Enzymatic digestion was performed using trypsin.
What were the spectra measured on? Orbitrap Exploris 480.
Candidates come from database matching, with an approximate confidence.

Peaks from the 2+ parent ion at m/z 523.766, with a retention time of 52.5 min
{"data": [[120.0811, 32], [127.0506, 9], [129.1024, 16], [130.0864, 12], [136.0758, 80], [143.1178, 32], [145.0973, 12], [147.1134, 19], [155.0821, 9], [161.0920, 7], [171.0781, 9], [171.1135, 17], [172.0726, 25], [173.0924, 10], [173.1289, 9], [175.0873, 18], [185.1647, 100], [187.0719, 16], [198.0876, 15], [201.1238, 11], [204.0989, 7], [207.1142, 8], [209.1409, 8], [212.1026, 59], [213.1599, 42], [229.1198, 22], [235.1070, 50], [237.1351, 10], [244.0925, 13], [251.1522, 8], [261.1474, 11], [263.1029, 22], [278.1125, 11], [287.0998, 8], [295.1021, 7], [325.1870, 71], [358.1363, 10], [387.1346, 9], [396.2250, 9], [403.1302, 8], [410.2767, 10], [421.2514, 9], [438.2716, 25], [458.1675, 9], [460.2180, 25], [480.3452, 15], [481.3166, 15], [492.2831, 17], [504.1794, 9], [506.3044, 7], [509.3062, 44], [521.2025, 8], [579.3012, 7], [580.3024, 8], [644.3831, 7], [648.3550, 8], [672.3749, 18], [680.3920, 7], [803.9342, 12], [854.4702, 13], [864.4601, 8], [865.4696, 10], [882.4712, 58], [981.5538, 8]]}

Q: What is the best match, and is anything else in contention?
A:
- PNLLAYNGNA [confident, 99%]

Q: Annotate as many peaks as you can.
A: 136.0758 (imm(Y)); 187.0719 (y2-NH3); 204.0989 (y2); 212.1026 (b2); 244.0925 (y3-NH3); 325.1870 (b3); 358.1363 (y4-NH3); 410.2767 (a4); 421.2514 (b4-NH3); 438.2716 (b4); 481.3166 (a5); 492.2831 (b5-NH3); 509.3062 (b5); 521.2025 (y5-NH3); 672.3749 (b6)

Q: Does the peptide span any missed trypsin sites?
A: No missed sites.

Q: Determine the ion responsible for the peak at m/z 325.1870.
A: The signal at m/z 325.1870 is annotated b3: the first 3 residues (PNL), charge 1+.

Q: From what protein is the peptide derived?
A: Alkaline protease 1 (alp1, P12547, Aspergillus oryzae), residues 394 to 403.

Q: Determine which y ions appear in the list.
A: y2.